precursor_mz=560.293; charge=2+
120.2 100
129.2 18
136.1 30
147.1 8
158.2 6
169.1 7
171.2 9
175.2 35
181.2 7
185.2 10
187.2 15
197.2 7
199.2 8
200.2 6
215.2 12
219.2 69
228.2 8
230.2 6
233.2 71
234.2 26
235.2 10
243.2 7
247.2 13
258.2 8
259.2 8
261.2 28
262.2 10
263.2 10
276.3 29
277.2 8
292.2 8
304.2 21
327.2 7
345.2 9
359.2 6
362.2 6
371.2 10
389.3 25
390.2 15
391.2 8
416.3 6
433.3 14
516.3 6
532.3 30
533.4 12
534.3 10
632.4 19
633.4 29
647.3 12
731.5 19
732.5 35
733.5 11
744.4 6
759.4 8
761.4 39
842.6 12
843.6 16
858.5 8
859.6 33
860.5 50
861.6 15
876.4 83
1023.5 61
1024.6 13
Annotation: a(2) 233.2, y(1) 175.2, y(7) 859.6, imm. Y 136.1, y(2) 276.3, b(2) 261.2, b(3) 389.3, y(6) 731.5, y(5) 632.4, y(4) 533.4, y(7)-17 842.6, b(3)-18 371.2, b(2)-18 243.2, y(4)-17 516.3, y(1)-17 158.2
Peptide: PYQVVQETR
Confidence in the match: 99%
Competing matches: -
Formula: C49H78N14O16 | Explained intensity: 27% | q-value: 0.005 | From protein: Translation elongation factor 2 isoform X1 (409167, A0A7M7IFF9) | Protein's organism: Apis mellifera | Measured neutral mass: 1118.571 Da

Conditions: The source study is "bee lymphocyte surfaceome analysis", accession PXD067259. Sample organism: Apis mellifera. Hemolymph hemocytes pelleted, washed with EDTA-DPBS or EDTA-ABC, cell-surface shaving with trypsin 1 h at 37°C, supernatant further digested 16 h, Omix tip cleanup; nano LC (uPAC column) on Orbitrap Exploris 240, 60 min DDA shotgun. Experimental condition: material: hemocytes; extract: cell-surface tryptic shaving peptides. enzyme=trypsin. Instrument: Orbitrap Exploris 240, HCD. Low-resolution MS/MS; allow 0.5 m/z on fragment masses.